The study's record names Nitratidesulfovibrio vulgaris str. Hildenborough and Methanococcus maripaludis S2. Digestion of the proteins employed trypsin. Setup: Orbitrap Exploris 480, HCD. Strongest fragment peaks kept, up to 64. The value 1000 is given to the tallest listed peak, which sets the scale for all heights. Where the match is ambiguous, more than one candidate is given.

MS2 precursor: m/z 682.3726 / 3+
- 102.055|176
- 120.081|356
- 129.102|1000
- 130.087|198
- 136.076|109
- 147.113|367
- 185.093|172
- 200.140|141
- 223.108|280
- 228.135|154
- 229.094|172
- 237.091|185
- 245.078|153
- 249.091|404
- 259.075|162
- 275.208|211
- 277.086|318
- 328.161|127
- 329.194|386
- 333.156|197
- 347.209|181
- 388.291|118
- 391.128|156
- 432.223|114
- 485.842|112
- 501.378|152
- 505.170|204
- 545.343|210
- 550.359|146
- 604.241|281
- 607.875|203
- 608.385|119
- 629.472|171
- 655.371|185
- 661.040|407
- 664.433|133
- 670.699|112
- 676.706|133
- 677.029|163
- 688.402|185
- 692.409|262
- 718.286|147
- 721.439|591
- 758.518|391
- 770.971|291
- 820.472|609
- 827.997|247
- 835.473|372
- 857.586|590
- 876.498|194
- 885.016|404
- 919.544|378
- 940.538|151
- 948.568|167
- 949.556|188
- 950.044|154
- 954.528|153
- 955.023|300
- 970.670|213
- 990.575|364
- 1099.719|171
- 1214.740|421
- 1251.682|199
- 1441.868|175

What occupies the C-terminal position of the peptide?
It is lysine (K).

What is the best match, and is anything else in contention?
M(ox)ENNVNIDEIVEKLLKK
Chance of being right: 99%

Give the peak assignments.
102.055 Imm-E, 129.102 y1-H2O, 130.087 y1-NH3, 147.113 y1, 229.094 int(NN), 245.078 int(DE), 249.091 a2, 259.075 b2-H2O, 275.208 y2, 277.086 b2, 328.161 int(NNV), 388.291 y3, 391.128 b3, 485.842 y8++, 501.378 y4, 505.170 b4, 550.359 y9++, 604.241 b5, 607.875 y10++, 629.472 y5, 661.040 p-CH4SO+++, 676.706 p-NH3+++, 718.286 b6, 721.439 y12++, 758.518 y6, 770.971 y13++, 827.997 y14++, 857.586 y7, 876.498 y15-NH3++, 885.016 y15++, 940.538 y16-H2O++, 970.670 y8, 1099.719 y9, 1214.740 y10, 1441.868 y12
Another precursor seems to contribute: IGGFAVQFGLLSR (2+, m/z 682.89): 228.135 b3, 545.343 y5, 692.409 y6, 820.472 y7, 919.544 y8, 990.575 y9, 1251.682 y12